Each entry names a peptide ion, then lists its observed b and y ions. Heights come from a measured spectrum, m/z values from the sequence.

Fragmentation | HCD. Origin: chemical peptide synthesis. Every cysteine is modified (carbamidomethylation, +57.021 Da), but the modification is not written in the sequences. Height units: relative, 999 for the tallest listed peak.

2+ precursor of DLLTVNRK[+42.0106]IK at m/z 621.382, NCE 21
147.113 330 y1
229.118 310 b2
260.197 50 y2
342.202 130 b3
443.250 50 b4
450.785 250 y7 2+
491.788 270 b8 2+
507.327 380 y8 2+
563.869 999 y9 2+
700.446 150 y5
799.515 160 y6
812.462 30 b7
900.562 320 y7
982.568 120 b8
1013.647 50 y8
1095.652 460 b9

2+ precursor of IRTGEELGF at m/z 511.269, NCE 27
166.086 719 y1
223.108 839 y2
270.192 50 b2
336.192 70 y3
343.677 50 b6 2+
400.219 40 b7 2+
428.262 10 b4
428.730 60 b8 2+
557.304 100 b5
686.347 709 b6
752.346 20 y7
799.431 999 b7
856.452 769 b8
908.447 20 y8

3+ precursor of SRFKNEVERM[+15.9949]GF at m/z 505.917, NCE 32
166.086 317 y1
223.108 122 y2
244.140 317 b2
260.156 49 b4 2+
317.177 390 b5 2+
370.143 49 y3
377.681 37 y6 2+
381.698 463 b6 2+
391.209 244 b3
431.233 183 b7 2+
495.754 49 b8 2+
519.304 767 b4
526.244 231 y4
573.804 134 b9 2+
633.347 231 b5
647.322 49 b10 2+
655.287 999 y5
675.833 122 b11 2+
754.355 512 y6
762.389 244 b6
861.458 37 b7
883.398 207 y7
997.441 49 y8

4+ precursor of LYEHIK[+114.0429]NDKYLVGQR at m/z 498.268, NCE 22
230.137 20 y4 2+
277.155 90 b2
360.199 170 y3
368.211 20 y6 2+
432.259 10 y7 2+
449.743 20 b6 2+
459.267 120 y4
473.574 20 b10 3+
483.272 20 y11 3+
489.772 40 y8 2+
511.268 70 b11 3+
528.958 60 y12 3+
543.256 10 b4
544.291 50 b12 3+
546.793 40 y9 2+
571.973 689 y13 3+
626.327 999 y14 3+
628.325 50 b9 2+
667.862 30 y10 2+
709.857 50 b10 2+
724.404 30 y11 2+
735.415 30 y6
766.399 70 b11 2+
792.934 10 y12 2+